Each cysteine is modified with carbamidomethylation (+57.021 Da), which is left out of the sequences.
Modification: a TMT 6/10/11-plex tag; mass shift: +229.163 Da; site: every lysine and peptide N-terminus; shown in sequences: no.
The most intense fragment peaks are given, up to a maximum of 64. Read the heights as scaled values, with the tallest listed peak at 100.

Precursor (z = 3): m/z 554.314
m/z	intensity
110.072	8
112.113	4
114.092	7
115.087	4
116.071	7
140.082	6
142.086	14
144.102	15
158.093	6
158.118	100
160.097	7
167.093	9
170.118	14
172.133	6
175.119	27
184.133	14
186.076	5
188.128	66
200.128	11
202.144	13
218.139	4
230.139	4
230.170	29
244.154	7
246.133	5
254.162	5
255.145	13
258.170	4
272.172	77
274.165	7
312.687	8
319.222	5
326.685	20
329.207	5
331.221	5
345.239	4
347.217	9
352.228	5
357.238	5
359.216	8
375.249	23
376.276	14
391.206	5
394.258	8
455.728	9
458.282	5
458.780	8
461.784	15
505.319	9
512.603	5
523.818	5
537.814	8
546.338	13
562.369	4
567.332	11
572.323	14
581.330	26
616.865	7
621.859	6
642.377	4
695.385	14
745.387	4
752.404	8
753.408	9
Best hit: AKEEGTSVEPR, 0.99
Chemical formula: C65[13C]8H123N17[15N]2O24
Monoisotopic mass: 1659.9197 Da
Matched intensity: 30%
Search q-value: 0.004
From protein: Probable C-mannosyltransferase DPY19L4 (Dpy19l4, A2AJQ3)
Measured neutral mass: 1659.920 Da
Order not fixed by the main ion series: A1-E3, G5-T6, V8-E9
Fragment ions:
  158.093 y1-NH3
  175.119 y1
  230.170 whole tag
  254.162 y2-H2O
  255.145 y2-NH3
  272.172 y2
  394.258 b3++
  458.780 b4++
  537.814 b6++
  572.323 b7-H2O++
  581.330 b7++
  621.859 b8-H2O++
  695.385 b9++
  745.387 y7

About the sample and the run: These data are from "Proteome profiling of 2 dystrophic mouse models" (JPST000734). The sample was prepared from Mus musculus. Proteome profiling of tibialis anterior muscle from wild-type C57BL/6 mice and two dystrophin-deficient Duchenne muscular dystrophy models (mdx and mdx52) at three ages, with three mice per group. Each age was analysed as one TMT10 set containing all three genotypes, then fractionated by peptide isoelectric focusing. Sample conditions: strain: C57BL/6 background; material: tibialis anterior muscle; health: mixed: healthy and Duchenne muscular dystrophy models; multiplexed genotypes: wild type, mdx, mdx52 (3 mice each); fraction: IEF fraction 66. Digest: trypsin. Fragment spectra were generated by HCD and measured on Q Exactive.